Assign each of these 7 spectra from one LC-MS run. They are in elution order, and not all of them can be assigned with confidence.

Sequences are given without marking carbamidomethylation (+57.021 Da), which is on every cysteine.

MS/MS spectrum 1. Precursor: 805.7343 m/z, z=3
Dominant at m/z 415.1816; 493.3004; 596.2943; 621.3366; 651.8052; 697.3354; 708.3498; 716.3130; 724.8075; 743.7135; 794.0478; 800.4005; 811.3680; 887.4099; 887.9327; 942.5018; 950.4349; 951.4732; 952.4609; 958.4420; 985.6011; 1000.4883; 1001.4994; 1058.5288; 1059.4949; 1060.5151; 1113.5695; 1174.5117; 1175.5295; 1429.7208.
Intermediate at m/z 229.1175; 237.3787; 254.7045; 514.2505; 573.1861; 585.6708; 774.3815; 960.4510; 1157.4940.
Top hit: no peptide assigned
Observed mass: 2414.181 Da

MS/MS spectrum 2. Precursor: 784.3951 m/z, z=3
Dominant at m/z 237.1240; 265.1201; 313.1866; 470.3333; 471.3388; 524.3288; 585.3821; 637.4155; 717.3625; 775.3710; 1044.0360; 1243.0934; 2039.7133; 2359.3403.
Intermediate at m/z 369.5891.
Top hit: no reliable match
Observed mass: 2350.163 Da

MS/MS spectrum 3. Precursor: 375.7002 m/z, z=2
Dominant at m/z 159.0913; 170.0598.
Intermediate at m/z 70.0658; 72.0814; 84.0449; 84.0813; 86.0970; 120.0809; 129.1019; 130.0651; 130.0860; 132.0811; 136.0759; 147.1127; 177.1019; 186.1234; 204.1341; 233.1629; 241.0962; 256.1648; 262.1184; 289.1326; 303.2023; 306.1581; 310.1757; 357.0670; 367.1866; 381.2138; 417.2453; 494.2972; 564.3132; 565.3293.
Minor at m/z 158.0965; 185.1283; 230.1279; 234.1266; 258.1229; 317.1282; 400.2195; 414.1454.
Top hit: not identified
Observed mass: 749.386 Da

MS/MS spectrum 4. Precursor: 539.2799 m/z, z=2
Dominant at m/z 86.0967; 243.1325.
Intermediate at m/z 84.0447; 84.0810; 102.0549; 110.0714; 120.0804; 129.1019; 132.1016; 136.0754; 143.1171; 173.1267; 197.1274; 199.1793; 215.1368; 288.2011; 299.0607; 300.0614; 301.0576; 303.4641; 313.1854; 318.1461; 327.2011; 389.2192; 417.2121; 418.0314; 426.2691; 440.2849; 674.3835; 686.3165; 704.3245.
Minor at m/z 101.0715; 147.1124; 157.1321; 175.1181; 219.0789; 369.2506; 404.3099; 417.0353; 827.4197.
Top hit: VM[Oxidation]AVGETIEL
Confidence: fair, 65%
Lower-ranked matches: none
Observed mass: 1076.545 Da
Annotation: imm E-H2O = 84.0447, imm L/I = 86.0967, imm E = 102.0549, y1 = 132.1016, y2-H2O = 243.1325, b3 = 318.1461, a4 = 389.2192, b4 = 417.2121, b7-H2O = 686.3165, b7 = 704.3245

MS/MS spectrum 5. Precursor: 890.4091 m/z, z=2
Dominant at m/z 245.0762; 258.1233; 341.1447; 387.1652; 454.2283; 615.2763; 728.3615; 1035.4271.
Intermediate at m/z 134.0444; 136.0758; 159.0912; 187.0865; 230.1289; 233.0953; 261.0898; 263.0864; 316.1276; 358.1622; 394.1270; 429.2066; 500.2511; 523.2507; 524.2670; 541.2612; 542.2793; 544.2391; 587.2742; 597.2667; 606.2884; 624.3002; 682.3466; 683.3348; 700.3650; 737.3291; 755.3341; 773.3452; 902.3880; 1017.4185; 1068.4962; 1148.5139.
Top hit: unidentified
Observed mass: 1778.804 Da

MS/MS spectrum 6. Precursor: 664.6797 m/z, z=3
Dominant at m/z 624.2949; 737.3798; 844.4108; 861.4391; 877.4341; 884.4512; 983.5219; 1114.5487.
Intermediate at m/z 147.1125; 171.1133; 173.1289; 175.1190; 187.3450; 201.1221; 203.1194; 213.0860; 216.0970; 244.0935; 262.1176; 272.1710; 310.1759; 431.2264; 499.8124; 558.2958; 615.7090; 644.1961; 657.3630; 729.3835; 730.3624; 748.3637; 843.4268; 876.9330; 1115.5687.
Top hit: unassigned
Observed mass: 1991.017 Da

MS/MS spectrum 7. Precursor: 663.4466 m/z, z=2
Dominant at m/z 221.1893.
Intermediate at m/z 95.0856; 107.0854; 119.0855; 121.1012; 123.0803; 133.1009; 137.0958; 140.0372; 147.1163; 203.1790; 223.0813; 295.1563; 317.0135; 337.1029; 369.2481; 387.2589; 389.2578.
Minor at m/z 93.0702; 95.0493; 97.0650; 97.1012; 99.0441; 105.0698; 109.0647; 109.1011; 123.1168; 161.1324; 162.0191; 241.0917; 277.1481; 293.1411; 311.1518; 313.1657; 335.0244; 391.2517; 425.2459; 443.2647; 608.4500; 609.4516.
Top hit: unassigned
Observed mass: 1324.879 Da

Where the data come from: The analysed material came from Bacillus atrophaeus ATCC 9372. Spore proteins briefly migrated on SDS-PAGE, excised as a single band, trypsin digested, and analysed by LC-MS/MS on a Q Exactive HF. Experimental condition: strain: ATCC 9372; material: spores; extract: SDS-PAGE single band, trypsin digest. The peptides result from digestion with trypsin. Spectra were acquired on Q Exactive HF.